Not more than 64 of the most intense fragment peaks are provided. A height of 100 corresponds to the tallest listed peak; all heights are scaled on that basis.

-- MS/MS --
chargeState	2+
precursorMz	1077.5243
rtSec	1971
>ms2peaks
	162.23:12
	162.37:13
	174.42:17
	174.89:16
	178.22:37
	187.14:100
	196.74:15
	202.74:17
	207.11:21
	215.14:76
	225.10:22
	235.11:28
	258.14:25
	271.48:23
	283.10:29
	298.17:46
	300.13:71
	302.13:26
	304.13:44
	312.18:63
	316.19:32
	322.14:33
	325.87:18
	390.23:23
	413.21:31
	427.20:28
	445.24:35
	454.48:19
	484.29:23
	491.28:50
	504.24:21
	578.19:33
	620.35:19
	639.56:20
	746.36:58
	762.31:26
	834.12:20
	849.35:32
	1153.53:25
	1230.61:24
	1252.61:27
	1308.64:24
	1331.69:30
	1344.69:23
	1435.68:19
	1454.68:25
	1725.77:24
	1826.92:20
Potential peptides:
  TITISNASNVDW(+3.99)EDITKDK, less likely, 35%
  something else, more likely than not, 65%
Observed mass: 2153.034 Da
Assignments: 187.14 [a(2)], 215.14 [b(2)], 298.17 [b(3)-H2O], 316.19 [b(3)], 390.23 [y(3)], 491.28 [y(4)], 1153.53 [y(9)], 1252.61 [y(10)], 1435.68 [b(13)], 1725.77 [y(15)]

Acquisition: Sample organism: Flavobacterium johnsoniae UW101. Sample conditions: strain: UW101; material: soluble fraction; extract: SDS-PAGE gel bands, trypsin digest. The protease used was trypsin. Spectra from Orbitrap Fusion Lumos.